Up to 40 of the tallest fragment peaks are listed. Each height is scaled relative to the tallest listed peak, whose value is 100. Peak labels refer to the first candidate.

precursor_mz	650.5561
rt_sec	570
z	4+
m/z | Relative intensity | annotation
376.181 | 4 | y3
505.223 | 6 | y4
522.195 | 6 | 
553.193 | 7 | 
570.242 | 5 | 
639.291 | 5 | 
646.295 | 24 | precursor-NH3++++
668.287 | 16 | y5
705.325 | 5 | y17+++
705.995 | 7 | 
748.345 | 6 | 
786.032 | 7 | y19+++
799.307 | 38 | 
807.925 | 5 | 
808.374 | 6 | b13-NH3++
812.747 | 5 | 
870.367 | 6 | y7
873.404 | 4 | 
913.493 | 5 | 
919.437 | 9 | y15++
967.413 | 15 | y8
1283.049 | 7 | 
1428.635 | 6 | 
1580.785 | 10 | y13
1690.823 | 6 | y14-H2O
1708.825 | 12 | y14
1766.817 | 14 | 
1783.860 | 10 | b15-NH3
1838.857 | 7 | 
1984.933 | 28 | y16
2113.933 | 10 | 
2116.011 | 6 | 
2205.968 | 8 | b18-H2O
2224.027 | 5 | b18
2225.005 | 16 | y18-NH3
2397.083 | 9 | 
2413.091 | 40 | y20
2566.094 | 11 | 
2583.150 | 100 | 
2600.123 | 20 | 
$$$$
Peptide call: WGNQEFEQSKRKNPAMYENDK (99%)
Modified residues: none
Elemental formula: C112H167N33O37S
Calculated mass: 2598.1921 Da
Explained intensity: 45%
Protein match: Cytochrome b-c1 complex subunit 8 (Uqcrq, Q9CQ69)
Residues: 62-82
Species: Mus musculus
Neutral mass: 2598.195 Da

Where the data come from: The specimen is from Mus musculus. Dialysate: collected in capillaries, C18 ZipTip cleanup. Tissue: three-step extraction (water, acidified acetone, 0.25% formic acid). nanoElute C18 column (75 µm x 150 mm), 0.1% formic acid/acetonitrile gradient, timsTOF Pro, DDA-PASEF or PRM-PASEF. Enzyme: none (no digestion step). These spectra were measured on timsTOF Pro.